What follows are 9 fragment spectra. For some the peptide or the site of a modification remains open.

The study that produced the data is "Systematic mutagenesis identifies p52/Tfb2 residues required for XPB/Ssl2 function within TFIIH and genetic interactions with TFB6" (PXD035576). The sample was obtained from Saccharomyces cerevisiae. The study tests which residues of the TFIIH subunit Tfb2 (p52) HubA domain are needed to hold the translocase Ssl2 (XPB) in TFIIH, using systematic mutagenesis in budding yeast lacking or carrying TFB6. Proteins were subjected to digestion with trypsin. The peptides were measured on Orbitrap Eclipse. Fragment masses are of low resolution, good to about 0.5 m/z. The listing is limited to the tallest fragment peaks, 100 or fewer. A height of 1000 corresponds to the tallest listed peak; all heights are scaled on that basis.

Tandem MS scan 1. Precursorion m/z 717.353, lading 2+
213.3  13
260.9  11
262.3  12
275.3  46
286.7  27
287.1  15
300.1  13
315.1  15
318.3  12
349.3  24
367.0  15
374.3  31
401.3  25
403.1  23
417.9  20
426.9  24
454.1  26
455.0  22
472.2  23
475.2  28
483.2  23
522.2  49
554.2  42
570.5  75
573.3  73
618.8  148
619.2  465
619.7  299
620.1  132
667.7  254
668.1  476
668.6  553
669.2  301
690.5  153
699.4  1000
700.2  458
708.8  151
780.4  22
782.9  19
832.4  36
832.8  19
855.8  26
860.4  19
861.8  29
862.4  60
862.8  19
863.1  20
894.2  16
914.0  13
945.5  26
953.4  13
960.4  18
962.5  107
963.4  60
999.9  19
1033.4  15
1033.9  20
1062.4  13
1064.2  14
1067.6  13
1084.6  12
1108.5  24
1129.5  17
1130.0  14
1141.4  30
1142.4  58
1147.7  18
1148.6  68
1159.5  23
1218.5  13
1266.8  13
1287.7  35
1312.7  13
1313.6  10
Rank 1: NTANATNSANTVQK
P(correct): 90%
Explained intensity: 8%
Bonds covered: 7 of 13
Protein match: Suppressor protein STM1 (STM1, P39015)
Location: 247-260
Fragment ions: y2 275.3, y3 374.3, b4 401.3, b5-18 454.1, b5 472.2, y4 475.2, b6 573.3, y9-17 945.5, y9 962.5, y9+i 963.4, b12 1159.5, b13 1287.7

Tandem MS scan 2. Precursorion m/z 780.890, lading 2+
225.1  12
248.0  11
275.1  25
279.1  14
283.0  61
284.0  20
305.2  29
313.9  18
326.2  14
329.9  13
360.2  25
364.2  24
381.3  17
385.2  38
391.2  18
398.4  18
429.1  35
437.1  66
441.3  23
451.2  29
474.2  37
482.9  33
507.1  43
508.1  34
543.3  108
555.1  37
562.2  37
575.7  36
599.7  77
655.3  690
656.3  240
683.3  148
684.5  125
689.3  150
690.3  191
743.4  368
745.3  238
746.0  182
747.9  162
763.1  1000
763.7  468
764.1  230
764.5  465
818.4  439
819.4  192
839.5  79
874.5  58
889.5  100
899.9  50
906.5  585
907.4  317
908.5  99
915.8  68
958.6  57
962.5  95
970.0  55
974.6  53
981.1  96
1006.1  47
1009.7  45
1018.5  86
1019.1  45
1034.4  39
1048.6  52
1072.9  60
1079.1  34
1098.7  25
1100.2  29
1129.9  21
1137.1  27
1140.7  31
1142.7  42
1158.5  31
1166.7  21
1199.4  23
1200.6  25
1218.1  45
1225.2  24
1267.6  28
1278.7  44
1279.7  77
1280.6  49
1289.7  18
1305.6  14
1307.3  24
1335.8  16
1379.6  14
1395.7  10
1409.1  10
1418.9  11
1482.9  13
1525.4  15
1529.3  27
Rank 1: LAPNFSLYPQFTY
P(correct): 99%
Explained intensity: 37%
Bonds covered: 5 of 12
Protein match: Protein transport protein SEC23 (SEC23, P15303)
Location: 576-588
Fragment ions: y2 283.0, b5 543.3, y5 655.3, y5+i 656.3, b7 743.4, y6 818.4, y6+i 819.4, b8-17 889.5, b8 906.5, b8+i 907.4, y8 1018.5, b11 1278.7, y10 1279.7, y10+i 1280.6

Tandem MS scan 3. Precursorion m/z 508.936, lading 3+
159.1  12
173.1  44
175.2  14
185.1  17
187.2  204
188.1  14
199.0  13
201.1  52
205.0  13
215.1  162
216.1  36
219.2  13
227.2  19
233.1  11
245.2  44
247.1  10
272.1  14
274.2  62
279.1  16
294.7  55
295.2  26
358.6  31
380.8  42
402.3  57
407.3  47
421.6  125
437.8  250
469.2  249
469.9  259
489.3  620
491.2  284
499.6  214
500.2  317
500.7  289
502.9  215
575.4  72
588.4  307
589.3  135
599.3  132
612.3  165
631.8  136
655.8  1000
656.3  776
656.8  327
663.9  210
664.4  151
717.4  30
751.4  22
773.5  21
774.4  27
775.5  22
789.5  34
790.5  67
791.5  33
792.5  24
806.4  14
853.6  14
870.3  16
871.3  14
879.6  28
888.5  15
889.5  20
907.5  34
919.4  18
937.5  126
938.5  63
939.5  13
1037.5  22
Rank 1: TLLGHNDWVSQVR
P(correct): 99%
Explained intensity: 45%
Bonds covered: 8 of 12
Protein match: Small ribosomal subunit protein RACK1 (ASC1, P38011)
Location: 143-155
Fragment ions: a2 187.2, b2 215.1, y4(2+) 245.2, y2 274.2, y5(2+) 294.7, y3 402.3, y11(3+) 437.8, b8(2+) 469.2, y4 489.3, y5 588.4, y5+i 589.3, y10(2+) 599.3, y11(2+) 655.8, b7 751.4, y6 774.4, y7 889.5, b8 937.5, b8+i 938.5

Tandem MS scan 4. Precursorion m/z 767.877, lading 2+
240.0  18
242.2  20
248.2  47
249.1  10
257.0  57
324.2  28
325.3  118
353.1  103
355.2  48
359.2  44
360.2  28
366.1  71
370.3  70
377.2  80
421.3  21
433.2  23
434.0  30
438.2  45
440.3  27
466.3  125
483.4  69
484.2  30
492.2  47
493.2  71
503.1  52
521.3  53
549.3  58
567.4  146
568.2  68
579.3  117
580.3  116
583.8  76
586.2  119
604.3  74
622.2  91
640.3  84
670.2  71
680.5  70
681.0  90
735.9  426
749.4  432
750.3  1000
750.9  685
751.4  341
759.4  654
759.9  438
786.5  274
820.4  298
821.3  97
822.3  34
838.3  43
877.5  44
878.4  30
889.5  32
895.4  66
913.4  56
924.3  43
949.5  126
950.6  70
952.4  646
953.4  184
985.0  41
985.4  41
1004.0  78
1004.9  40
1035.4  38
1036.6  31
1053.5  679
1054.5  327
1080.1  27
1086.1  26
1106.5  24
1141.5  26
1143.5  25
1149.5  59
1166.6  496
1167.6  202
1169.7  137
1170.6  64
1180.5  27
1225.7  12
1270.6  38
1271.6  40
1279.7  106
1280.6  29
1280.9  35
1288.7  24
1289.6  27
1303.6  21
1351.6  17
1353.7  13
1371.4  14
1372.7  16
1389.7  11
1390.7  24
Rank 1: unassigned

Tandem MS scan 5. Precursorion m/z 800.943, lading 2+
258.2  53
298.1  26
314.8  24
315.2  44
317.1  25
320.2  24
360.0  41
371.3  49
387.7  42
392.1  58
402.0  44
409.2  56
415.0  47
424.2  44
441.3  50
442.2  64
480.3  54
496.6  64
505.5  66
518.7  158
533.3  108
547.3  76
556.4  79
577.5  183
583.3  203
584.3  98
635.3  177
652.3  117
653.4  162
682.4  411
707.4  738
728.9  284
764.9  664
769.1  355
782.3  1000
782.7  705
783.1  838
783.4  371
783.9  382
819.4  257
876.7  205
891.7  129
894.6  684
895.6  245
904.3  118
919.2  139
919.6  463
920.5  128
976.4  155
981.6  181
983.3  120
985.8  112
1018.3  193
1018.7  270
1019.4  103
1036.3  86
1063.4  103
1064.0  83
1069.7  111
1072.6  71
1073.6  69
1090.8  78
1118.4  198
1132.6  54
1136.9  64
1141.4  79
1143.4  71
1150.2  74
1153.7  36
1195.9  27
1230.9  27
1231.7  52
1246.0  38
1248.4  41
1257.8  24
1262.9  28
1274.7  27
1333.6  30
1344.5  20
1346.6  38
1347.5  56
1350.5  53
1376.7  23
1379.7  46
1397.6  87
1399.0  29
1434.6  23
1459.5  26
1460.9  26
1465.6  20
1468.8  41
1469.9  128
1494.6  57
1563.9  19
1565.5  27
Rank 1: GEALLVVLVSSVTEAN
P(correct): 98%
Explained intensity: 30%
Bonds covered: 9 of 15
Protein match: Small ribosomal subunit protein eS12 (RPS12, P48589)
Location: 55-70
Fragment ions: b3 258.2, y3-18 315.2, b4 371.3, y5 533.3, b6 583.3, b6+i 584.3, b7 682.4, y7 707.4, b9-18 876.7, b9 894.6, b9+i 895.6, y9 919.6, y9+i 920.5, b10 981.6, y10 1018.7, b14-18 1379.7, b14 1397.6, b15 1468.8

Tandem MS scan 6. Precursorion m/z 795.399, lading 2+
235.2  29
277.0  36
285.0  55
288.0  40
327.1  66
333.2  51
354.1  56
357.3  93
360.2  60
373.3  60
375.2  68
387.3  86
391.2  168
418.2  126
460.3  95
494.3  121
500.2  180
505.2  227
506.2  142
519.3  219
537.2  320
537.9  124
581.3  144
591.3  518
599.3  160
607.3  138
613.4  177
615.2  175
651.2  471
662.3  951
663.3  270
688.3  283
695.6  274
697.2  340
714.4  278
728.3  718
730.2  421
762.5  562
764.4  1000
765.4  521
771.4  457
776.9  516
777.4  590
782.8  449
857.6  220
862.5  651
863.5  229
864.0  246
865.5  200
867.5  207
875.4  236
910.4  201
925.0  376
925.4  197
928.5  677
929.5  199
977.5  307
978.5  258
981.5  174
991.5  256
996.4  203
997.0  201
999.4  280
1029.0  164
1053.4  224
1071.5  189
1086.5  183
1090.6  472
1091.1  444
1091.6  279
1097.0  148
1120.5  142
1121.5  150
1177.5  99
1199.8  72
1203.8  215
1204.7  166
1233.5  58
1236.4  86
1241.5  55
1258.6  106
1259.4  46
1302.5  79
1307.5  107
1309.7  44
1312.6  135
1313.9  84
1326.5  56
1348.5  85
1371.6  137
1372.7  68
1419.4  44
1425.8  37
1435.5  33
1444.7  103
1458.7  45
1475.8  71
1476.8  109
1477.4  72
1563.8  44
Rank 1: INEIEESIASGDLSL
P(correct): 99%
Explained intensity: 29%
Bonds covered: 10 of 14
Protein match: Nuclear segregation protein BFR1 (BFR1, P38934)
Location: 116-130
Fragment ions: b3 357.3, b5-18 581.3, y6 591.3, b5 599.3, y7 662.3, y7+i 663.3, b6 728.3, y9 862.5, y9+i 863.5, b8-18 910.4, b8 928.5, b8+i 929.5, b9-18 981.5, y10 991.5, b9 999.4, b10 1086.5, y11 1120.5, y12 1233.5, b12-17 1241.5, b12 1258.6, b12+i 1259.4, b13 1371.6, b13+i 1372.7, y14 1476.8

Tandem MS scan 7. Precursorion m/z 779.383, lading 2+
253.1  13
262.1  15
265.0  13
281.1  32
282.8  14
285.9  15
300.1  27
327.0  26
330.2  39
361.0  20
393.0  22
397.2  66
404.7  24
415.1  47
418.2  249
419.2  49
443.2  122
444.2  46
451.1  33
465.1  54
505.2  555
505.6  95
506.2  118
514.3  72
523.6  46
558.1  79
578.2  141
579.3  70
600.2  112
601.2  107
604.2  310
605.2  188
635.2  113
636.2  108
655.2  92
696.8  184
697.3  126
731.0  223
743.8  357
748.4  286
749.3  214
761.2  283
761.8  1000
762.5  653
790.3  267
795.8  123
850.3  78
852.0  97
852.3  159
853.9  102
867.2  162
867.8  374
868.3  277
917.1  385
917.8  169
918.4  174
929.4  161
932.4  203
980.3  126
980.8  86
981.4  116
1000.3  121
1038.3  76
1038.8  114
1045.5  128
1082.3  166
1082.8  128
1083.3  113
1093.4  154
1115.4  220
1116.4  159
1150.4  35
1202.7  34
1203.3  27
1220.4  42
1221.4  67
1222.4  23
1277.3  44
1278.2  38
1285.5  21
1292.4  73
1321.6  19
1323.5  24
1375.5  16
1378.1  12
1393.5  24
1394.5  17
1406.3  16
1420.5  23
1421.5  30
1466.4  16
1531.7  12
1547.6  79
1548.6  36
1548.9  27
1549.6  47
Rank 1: SELIDAFGFLGGNAF
P(correct): 40%
Fragment ions: b3 330.2, a4 415.1, b4 443.2, b4+i 444.2, y5 465.1, b5 558.1, y6 578.2, y6+i 579.3, a7 748.4, y9 929.4, b9 980.3, y10 1000.3, b10 1093.4, y11 1115.4, y11+i 1116.4, b11 1150.4, b13 1321.6

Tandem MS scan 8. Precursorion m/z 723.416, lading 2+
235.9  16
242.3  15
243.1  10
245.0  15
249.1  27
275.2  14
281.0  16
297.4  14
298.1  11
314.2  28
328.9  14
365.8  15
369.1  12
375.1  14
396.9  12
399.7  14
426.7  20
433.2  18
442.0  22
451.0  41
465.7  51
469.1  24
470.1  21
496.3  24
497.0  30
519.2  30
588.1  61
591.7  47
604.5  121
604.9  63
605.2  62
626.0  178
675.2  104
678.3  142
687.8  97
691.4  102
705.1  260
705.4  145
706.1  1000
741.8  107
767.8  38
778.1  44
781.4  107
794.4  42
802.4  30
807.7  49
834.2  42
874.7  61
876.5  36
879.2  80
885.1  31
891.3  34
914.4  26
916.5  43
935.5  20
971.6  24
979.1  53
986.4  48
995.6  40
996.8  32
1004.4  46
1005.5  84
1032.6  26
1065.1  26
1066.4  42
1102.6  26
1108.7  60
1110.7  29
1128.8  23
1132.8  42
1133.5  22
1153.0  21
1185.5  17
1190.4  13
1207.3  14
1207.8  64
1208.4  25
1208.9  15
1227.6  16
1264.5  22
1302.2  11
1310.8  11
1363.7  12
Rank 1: SIIQPLETLLVGY
P(correct): 85%
Explained intensity: 9%
Bonds covered: 7 of 12
Protein match: H/ACA ribonucleoprotein complex subunit CBF5 (CBF5, P33322)
Location: 254-266
Fragment ions: b3 314.2, b7 781.4, y7 794.4, b9 995.6, y9 1004.4, b10 1108.7, y10 1132.8, b11 1207.8

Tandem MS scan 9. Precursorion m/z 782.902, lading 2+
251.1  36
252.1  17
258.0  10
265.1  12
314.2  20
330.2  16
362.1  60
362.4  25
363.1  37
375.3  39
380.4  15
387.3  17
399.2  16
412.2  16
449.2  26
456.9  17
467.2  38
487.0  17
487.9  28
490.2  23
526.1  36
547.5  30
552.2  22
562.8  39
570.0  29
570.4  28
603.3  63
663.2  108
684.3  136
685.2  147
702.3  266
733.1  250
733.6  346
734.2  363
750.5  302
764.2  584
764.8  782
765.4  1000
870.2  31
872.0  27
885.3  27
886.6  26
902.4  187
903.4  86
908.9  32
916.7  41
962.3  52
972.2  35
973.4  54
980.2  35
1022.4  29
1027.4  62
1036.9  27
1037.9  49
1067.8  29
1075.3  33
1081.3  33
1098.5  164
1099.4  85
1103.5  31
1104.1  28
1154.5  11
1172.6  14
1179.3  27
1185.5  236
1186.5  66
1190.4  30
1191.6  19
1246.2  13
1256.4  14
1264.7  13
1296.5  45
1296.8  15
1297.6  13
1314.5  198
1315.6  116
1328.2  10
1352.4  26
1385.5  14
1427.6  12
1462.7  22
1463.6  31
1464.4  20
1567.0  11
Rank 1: HLESPVPSDIDISR
P(correct): 90%
Explained intensity: 24%
Bonds covered: 7 of 13
Protein match: C-1-tetrahydrofolate synthase, mitochondrial (MIS1, P09440)
Location: 339-352
Fragment ions: b2 251.1, b3-18 362.1, y3 375.3, b4-18 449.2, b4 467.2, y4 490.2, y5 603.3, b6 663.2, y8-17 885.3, y8 902.4, y8+i 903.4, b9 962.3, b10 1075.3, y10 1098.5, y10+i 1099.4, y11 1185.5, y11+i 1186.5, b11 1190.4, b11+i 1191.6, y12-18 1296.5, y12 1314.5, y12+i 1315.6